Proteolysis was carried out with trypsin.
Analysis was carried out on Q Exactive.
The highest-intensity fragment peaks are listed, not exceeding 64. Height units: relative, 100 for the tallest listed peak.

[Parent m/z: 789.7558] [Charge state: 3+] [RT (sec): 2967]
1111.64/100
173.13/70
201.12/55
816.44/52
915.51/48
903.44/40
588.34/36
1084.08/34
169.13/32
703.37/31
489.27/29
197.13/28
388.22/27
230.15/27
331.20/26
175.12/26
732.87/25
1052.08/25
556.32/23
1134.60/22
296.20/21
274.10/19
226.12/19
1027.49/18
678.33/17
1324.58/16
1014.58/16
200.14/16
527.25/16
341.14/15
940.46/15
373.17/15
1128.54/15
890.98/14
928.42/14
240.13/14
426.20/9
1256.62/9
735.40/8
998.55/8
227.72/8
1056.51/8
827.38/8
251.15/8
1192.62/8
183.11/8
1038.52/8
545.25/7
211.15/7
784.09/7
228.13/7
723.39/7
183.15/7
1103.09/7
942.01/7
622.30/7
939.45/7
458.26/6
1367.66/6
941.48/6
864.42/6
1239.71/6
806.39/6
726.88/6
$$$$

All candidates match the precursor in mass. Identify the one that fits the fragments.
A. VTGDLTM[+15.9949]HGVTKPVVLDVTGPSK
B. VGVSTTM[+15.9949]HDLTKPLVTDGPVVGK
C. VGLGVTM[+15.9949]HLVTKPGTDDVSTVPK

A, that is, VTGDLTM[+15.9949]HGVTKPVVLDVTGPSK. Totals of matched b and y ions: 22 for A, 1 for B and 1 for C.

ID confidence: almost certain
Fragment ions:
mz,ion
169.13,internal PV-CO
173.13,a2
183.11,b2-H2O
197.13,internal PV
201.12,b2
230.15,a3
240.13,b3-H2O
274.10,internal TGD
296.20,internal PVV
331.20,y3
373.17,b4
388.22,y4
458.26,y9++
489.27,y5
556.32,y11++
588.34,y6
703.37,y7
726.88,b14++
784.09,parent-NH3+++
816.44,y8
864.42,b9-CH4SO
890.98,y17++
915.51,y9
928.42,b9
1014.58,y10
1027.49,b10
1052.08,y21-CH4SO++
1084.08,y21++
1111.64,y11
1128.54,b11
1134.60,y22++
1239.71,y12
1256.62,b12